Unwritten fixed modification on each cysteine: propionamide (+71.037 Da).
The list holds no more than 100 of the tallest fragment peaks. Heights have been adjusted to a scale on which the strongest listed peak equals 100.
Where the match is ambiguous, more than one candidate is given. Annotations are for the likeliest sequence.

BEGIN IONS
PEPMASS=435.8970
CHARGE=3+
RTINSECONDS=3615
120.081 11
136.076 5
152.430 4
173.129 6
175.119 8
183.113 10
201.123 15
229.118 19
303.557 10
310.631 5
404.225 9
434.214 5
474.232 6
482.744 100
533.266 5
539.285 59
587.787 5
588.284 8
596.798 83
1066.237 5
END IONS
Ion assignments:
175.12  y1 +R
404.23  y4 +AAS
434.21  y9 2+
482.74  y10 2+ +P
539.29  y11 2+ +L
596.80  y12 2+ +D
229.12  b2 +LD
474.23  y10-NH3 2+
588.28  y12-NH3 2+
201.12  a2
Best candidate: LDLPGAALEAASR with a sodium ion in place of a proton (+21.982 Da); the site is not settled (fairly high)
Organism: Bos taurus; Measured neutral mass: 1304.669 Da

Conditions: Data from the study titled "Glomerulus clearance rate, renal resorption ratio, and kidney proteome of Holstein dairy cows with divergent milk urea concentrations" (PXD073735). The material is from Bos taurus. Sample conditions: strain: German Holstein; material: kidney cortex and medulla; medium: total mixed ration, 15% crude protein. Enzymatic digestion was performed using trypsin. The peptides were measured on Q Exactive HF.